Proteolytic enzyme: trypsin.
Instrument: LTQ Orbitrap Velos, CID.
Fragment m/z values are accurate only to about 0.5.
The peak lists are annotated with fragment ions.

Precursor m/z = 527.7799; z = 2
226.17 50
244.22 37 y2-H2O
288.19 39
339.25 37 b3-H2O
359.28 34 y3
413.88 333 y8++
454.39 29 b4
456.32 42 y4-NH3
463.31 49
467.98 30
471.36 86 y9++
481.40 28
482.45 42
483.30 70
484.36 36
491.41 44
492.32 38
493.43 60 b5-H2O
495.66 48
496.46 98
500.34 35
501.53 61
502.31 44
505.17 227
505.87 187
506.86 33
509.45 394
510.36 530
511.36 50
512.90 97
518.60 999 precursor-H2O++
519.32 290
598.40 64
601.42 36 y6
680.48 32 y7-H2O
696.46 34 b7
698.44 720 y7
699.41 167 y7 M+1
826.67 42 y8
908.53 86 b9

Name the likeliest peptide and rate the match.
IDKPGANPDK [secure]

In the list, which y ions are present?
y3, y6, y7, y8 and y9.

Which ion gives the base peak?
What appears at m/z 518.60 is precursor-H2O++, namely the whole peptide after loss of water.

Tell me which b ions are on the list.
b4, b7 and b9.

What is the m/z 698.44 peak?
The annotation at m/z 698.44 is y7, which stands for the last 7 residues (PGANPDK), charge 1+.